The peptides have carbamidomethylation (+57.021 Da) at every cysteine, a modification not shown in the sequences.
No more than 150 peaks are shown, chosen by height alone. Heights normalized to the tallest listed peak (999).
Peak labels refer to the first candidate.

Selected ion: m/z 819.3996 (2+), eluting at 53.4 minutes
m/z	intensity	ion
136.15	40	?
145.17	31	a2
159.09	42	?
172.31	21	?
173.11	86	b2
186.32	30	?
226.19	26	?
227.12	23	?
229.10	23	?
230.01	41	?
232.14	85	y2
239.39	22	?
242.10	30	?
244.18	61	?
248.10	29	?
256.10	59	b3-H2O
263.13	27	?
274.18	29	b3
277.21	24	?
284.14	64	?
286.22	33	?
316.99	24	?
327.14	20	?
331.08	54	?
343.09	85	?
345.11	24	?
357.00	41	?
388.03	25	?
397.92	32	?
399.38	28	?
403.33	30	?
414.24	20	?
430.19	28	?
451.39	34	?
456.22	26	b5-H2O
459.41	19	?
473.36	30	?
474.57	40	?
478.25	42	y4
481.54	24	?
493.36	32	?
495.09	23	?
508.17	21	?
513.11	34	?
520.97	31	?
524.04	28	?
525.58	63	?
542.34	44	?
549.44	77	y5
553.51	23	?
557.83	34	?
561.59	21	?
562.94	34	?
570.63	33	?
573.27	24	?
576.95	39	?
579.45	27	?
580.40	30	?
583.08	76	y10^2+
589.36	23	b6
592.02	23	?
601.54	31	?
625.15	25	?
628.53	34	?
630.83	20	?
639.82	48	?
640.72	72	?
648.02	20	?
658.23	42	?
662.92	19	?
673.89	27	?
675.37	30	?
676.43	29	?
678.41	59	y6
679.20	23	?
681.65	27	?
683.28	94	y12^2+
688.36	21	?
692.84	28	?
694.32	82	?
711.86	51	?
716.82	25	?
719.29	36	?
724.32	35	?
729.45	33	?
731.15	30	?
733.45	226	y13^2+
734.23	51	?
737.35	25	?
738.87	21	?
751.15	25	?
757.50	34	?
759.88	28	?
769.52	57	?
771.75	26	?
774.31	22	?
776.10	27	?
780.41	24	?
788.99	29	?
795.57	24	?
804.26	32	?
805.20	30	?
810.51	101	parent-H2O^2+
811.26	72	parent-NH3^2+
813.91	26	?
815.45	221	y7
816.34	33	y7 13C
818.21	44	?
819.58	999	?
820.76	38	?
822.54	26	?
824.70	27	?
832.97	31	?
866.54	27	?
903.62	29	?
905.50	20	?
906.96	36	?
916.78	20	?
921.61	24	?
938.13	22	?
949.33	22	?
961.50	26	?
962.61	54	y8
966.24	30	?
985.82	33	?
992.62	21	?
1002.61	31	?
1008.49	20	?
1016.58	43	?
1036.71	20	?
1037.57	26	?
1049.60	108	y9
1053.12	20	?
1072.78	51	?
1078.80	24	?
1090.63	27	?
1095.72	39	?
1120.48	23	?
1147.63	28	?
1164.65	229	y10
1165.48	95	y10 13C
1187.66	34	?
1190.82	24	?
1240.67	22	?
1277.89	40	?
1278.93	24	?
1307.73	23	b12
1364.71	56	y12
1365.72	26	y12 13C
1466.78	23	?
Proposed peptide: TATSIDSFHEAFVGR
Confidence in the match: secure, 99%
Modified residues: none
Formula: C72H108N20O24
Monoisotopic mass: 1636.7845 Da
Mass error: +0.1 ppm
Intensity explained: 28%
Bond coverage: 11 of 14
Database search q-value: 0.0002
Precursor neutral mass: 1636.785 Da
Residues the ladder does not order: T1-A2, S4-I5, G14-R15

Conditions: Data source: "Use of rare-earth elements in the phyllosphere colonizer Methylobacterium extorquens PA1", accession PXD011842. Sample: Methylorubrum extorquens PA1. enzyme=trypsin. Measured on Orbitrap Fusion (HCD). Fragment tolerance: 0.5 m/z.